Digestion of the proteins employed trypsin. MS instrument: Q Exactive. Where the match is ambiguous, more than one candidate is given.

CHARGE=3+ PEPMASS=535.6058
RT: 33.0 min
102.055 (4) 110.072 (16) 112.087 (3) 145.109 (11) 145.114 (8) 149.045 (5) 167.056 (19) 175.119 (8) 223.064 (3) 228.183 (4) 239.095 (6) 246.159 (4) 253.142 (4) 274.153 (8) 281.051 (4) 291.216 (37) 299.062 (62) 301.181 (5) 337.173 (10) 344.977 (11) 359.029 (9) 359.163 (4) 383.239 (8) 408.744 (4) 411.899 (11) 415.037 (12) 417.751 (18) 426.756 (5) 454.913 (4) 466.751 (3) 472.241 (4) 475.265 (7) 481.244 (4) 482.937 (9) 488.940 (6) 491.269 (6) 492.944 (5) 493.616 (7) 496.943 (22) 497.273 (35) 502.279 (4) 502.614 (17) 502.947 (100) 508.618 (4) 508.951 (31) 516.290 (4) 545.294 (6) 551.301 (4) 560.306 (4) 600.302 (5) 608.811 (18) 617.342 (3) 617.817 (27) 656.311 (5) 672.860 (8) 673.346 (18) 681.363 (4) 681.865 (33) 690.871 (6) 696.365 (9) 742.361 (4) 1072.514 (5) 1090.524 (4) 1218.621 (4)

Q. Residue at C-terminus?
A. Lysine, written K.

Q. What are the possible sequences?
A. [+144.1021]-EQRDS[+79.9663]SK[+144.1021]DK[+144.1021] (good); alternatively [+144.1021]-EQRDSS[+79.9663]K[+144.1021]DK[+144.1021] (speculative)
The fragments leave the site open.

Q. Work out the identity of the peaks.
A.
291.216  y1
383.239  y4++
274.153  b1
673.346  b4
337.173  b4++
417.751  y5-H3PO4++
475.265  y6-H3PO4++
617.342  y8-H3PO4++
656.311  b4-NH3
742.361  b5-H3PO4
551.301  b7-H3PO4++
608.811  b8-H3PO4++
246.159  a1
502.947  parent-H3PO4+++
102.055  immonium E
112.087  immonium R-NH3
145.109  whole tag

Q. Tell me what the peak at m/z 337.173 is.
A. Ion b4++ is the peak at m/z 337.173: the first 4 residues (EQRD), charge 2+.